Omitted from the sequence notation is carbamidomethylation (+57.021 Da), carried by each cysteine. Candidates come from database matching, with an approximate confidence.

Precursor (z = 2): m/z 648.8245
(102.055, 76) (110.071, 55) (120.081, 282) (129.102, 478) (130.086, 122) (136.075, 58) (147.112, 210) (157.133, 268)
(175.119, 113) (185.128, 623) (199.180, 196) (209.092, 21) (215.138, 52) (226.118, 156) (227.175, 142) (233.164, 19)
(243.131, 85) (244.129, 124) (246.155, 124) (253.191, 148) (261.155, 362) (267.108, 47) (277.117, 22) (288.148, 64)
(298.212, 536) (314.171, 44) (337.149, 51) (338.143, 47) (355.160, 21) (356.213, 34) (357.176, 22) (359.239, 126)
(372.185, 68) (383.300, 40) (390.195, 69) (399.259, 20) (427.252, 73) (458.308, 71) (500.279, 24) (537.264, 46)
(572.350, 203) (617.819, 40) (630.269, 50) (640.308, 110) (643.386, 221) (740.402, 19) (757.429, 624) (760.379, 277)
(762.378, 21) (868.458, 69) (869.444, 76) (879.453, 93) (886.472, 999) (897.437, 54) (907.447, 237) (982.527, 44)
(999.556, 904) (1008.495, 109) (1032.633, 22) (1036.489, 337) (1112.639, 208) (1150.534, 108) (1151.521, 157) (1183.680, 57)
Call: RMPFDLFENK, 0.99
PTMs: none; Theoretical neutral mass: 1295.6332 Da; Precursor error: +0.9 ppm; From protein: Heat shock protein 83 (A0A7M7GKI1); Species: Nasonia vitripennis; Precursor neutral mass: 1295.634 Da; Residues the ladder does not order: R1-M2, P3-L6
Ions assigned: immonium E = 102.055, immonium F = 120.081, y1-H2O = 129.102, y1-NH3 = 130.086, y1 = 147.112, y2-NH3 = 244.129, y2 = 261.155, b2 = 288.148, y3-H2O = 372.185, y3 = 390.195, y4 = 537.264, b5-NH3 = 630.269, precursor-NH3++ = 640.308, b6 = 760.379, a7 = 879.453, b7 = 907.447, a8 = 1008.495, b8 = 1036.489, b9 = 1150.534

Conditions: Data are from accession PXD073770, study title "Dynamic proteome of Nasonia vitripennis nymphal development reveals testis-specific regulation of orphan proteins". Material from Nasonia vitripennis was analysed. The digestion used trypsin. The instrument was Q Exactive HF.